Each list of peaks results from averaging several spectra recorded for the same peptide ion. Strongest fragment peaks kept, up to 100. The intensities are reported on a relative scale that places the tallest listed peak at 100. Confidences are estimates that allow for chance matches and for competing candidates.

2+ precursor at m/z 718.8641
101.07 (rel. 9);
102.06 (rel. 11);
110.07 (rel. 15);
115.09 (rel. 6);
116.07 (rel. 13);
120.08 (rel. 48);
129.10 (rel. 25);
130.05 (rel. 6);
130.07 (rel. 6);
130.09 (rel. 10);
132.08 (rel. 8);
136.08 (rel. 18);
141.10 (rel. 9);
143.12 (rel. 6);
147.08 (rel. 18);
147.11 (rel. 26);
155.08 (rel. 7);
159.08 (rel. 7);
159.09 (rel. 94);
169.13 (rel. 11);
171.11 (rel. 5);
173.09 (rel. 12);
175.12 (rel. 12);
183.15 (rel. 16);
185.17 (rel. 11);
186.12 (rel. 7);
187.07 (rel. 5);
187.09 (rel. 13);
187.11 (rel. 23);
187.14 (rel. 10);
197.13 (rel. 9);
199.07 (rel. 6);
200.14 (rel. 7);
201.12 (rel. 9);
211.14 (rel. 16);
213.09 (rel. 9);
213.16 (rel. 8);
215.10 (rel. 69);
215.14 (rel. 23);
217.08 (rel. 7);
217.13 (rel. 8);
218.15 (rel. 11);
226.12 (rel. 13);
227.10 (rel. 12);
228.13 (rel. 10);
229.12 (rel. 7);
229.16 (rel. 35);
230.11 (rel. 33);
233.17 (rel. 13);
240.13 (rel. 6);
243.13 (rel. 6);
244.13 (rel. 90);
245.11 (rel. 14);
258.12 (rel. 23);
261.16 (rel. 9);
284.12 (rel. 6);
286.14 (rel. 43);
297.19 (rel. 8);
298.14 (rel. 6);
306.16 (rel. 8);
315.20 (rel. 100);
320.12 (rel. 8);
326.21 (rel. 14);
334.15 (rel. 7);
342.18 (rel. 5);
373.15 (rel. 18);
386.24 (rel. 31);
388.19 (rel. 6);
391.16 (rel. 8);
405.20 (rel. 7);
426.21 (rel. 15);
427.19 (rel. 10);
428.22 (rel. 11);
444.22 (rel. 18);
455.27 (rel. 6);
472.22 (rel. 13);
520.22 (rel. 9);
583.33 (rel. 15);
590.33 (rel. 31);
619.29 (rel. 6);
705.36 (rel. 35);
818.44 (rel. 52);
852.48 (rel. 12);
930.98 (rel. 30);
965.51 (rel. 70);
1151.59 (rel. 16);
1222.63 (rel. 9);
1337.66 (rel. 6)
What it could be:
* VDAWFLDGFAPAK	99%
Modifications: none | Theoretical neutral mass: 1435.7136 Da | Explained intensity: 57% | Protein: tRNA 5-methylaminomethyl-2-thiouridine biosynthesis bifunctional protein MnmC (mnmC, P77182) | Organism: Escherichia coli
Assigned peaks:
315.20,y(3)
159.09,imm. W
965.51,y(9)
215.10,b(2)
818.44,y(8)
120.08,imm. F
286.14,b(3)
705.36,y(7)
590.33,y(6)
386.24,y(4)
147.11,y(1)
129.10,y(1)-H2O
187.11,a(2)
258.12,internal AW
444.22,a(4)
373.15,internal DAW
1151.59,y(10)
233.17,internal FL-CO
472.22,b(4)
218.15,y(2)
130.09,y(1)-NH3
520.22,internal DAWF
261.16,internal FL
1222.63,y(11)
201.12,y(2)-NH3
391.16,internal DGFA
306.16,internal WF-CO
320.12,internal DGF
297.19,y(3)-H2O
200.14,y(2)-H2O
405.20,internal AWF
159.08,internal DA-CO
334.15,internal WF
229.12,internal LD
1337.66,y(12)
240.13,internal APA
619.29,b(5)
187.07,internal DA

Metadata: Sample from Escherichia coli. Ion dissociation was performed by HCD.